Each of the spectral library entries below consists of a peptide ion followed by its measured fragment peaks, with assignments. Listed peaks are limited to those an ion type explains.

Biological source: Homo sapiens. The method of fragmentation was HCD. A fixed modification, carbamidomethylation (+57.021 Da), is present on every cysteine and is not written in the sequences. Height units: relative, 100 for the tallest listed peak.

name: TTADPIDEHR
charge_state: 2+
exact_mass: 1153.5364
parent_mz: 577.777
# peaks
84.0449,7 immonium E-H2O
86.0969,25 immonium L/I
110.0715,17 immonium H
145.0971,5 int TA-CO
173.0923,6 int TA
175.1075,46 a2
175.1196,15 y1
185.0919,44 b2-H2O
203.1026,49 b2
256.1285,23 b3-H2O
288.1190,11 int TAD
312.1776,21 y2
371.1551,6 b4-H2O
383.6953,47 y6^2
389.1661,12 b4
441.2164,21 y3
476.7280,5 y8^2
556.2469,18 y4
669.3348,10 y5
766.3831,100 y6
881.4119,15 y7
952.4463,20 y8
$$$$
How sure: very high, 99%

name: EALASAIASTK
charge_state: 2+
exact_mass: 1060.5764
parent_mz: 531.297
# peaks
129.1024,25 y1-H2O
130.0865,12 y1-NH3
147.1129,7 y1
157.1334,17 int AL-CO
173.0920,34 a2
183.0759,23 b2-H2O
185.1287,17 int AL
201.0871,35 b2
248.1603,14 y2
254.1494,4 int LAS-H2O
272.1602,13 int LAS
296.1603,53 b3-H2O
335.1924,33 y3
343.1978,4 int ALAS
367.1974,16 b4-H2O
388.2218,6 y4-H2O
406.2283,37 y4
501.3014,5 y5-H2O
519.3140,26 y5
590.3530,32 y6
677.3834,100 y7
730.4024,13 y8-H2O
748.4161,55 y8
861.5026,12 y9
$$$$
How sure: very high, 99%

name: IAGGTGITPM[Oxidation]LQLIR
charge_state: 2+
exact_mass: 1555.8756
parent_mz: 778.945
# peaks
157.1338,27 a2
175.1193,12 y1
185.1280,36 b2
215.1401,11 int IT
242.1512,13 b3
287.1346,15 int AGGT
299.1731,14 b4
439.2343,15 b6-H2O
443.7641,16 y7^2
457.2436,14 b6
494.2957,12 y8^2
529.3500,9 y4
822.5215,28 y7-CH4SO
886.5182,100 y7
923.5668,29 y8-CH4SO
987.5648,85 y8
1100.6545,17 y9
1157.6613,40 y10
$$$$
How sure: very high, 99%